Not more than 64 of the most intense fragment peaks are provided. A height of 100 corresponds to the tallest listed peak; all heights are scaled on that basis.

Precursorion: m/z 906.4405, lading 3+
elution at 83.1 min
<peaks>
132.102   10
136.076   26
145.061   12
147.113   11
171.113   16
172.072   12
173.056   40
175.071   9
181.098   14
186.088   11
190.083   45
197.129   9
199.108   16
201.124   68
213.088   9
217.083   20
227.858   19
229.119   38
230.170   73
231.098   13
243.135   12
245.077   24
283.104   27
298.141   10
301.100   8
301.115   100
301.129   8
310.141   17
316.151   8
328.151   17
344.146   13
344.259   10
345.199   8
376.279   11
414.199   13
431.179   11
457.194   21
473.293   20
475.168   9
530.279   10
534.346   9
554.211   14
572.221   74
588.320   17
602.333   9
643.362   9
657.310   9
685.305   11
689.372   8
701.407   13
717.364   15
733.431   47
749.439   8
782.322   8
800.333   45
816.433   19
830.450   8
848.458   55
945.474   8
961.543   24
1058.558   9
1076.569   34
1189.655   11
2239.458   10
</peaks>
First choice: DGQLPTEEDIDLSDIDLDK[+229.1629]DEL, probability 90%
Mods: a TMT 6/10/11-plex tag on K19; Calculated mass: 2716.3017 Da; Precursor error: -0.8 ppm; Intensity explained: 56%; Bond coverage: 9 of 21; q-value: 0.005; Neutral mass: 2716.300 Da; Order not shown by the fragments: D1-G2, P5-D14, K19-E21
Fragment assignments:
<peaks>
132.102   10 [y_1]
136.076   26 [n/a]
145.061   12 [a_2]
147.113   11 [n/a]
171.113   16 [n/a]
172.072   12 [n/a]
173.056   40 [b_2]
175.071   9 [n/a]
181.098   14 [n/a]
186.088   11 [n/a]
190.083   45 [n/a]
197.129   9 [n/a]
199.108   16 [n/a]
201.124   68 [n/a]
213.088   9 [n/a]
217.083   20 [n/a]
227.858   19 [n/a]
229.119   38 [n/a]
230.170   73 [cleaved tag]
231.098   13 [n/a]
243.135   12 [y_2-18]
245.077   24 [n/a]
283.104   27 [b_3-18]
298.141   10 [int DLS-18]
301.100   8 [n/a]
301.115   100 [b_3]
301.129   8 [n/a]
310.141   17 [int PTE-18]
316.151   8 [int DLS]
328.151   17 [int PTE]
344.146   13 [int DID]
344.259   10 [n/a]
345.199   8 [n/a]
376.279   11 [n/a]
414.199   13 [b_4]
431.179   11 [int DLSD]
457.194   21 [int PTEE]
473.293   20 [n/a]
475.168   9 [int TEED]
530.279   10 [y_7-17^2]
534.346   9 [n/a]
554.211   14 [n/a]
572.221   74 [int PTEED]
588.320   17 [int DK[+229.1629]D]
602.333   9 [int K[+229.1629]DE]
643.362   9 [n/a]
657.310   9 [n/a]
685.305   11 [int PTEEDI]
689.372   8 [n/a]
701.407   13 [int DLDK[+229.1629]]
717.364   15 [int DK[+229.1629]DE]
733.431   47 [y_4]
749.439   8 [n/a]
782.322   8 [n/a]
800.333   45 [n/a]
816.433   19 [n/a]
830.450   8 [y_5-18]
848.458   55 [y_5]
945.474   8 [n/a]
961.543   24 [y_6]
1058.558   9 [y_7-18]
1076.569   34 [y_7]
1189.655   11 [y_8]
2239.458   10 [n/a]
</peaks>

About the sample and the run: The sample analysed here came from Drosophila melanogaster. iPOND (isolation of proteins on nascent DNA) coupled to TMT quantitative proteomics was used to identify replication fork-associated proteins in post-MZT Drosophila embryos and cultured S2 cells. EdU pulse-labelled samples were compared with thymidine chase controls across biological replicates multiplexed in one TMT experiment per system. Sample details: extract: iPOND streptavidin pull-down of EdU-labelled nascent chromatin; multiplexed conditions: EdU pulse and thymidine chase replicates. The digestion used trypsin. MS2 fragmentation method: HCD.